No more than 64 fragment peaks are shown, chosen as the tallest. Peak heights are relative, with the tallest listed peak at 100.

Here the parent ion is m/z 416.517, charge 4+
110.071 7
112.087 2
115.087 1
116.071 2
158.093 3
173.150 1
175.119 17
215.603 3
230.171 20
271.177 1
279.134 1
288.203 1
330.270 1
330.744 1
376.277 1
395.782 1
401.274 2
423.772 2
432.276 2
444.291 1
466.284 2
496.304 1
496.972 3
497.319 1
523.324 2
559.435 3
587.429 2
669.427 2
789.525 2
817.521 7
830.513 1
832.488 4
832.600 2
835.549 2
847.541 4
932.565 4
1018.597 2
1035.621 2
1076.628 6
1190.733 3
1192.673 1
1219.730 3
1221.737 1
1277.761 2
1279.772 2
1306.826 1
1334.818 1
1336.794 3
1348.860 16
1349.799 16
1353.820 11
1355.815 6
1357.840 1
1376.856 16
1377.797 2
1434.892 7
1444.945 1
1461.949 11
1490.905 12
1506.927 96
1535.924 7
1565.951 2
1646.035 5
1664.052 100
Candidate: (+229.16)-K(+229.16)TENSK(+229.16)LR
P(correct): 0.90
PTMs: a TMT 6/10/11-plex tag on the N-terminus, a TMT 6/10/11-plex tag on K1 and a TMT 6/10/11-plex tag on K6; Formula: C64[13C]12H134N17[15N]3O20; Calculated mass: 1662.0397 Da; Matched intensity: 16%; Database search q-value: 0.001; Species: Homo sapiens; Observed mass: 1662.039 Da; Order not shown by the fragments: T2-E3
Fragment ions: {"immonium R-NH3": 112.087, "y1-NH3": 158.093, "y1": 175.119, "cleaved tag": 230.171, "y2-NH3": 271.177, "y2": 288.203, "y5^2": 423.772, "b4^2": 466.284, "a1": 559.435, "b1": 587.429, "a3": 789.525, "b3": 817.521, "b5": 1018.597, "y7": 1076.628, "b6-H2O": 1357.840}

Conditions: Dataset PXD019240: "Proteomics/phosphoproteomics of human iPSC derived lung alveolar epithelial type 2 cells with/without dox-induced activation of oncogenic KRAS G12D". The specimen is from Homo sapiens. Experimental condition: strain: iPSC line with NKX2-1 GFP and SFTPC tdTomato reporters; material: iPSC-derived alveolar epithelial type 2 cells; genotype: doxycycline-inducible KRAS G12D in AAVS1; extract: whole proteome; tmt mix: doxycycline vs vehicle. The peptides result from digestion with trypsin. Which instrument? Q Exactive HF-X. Where isotope peaks gave a fragment's charge, it was converted to its singly charged m/z.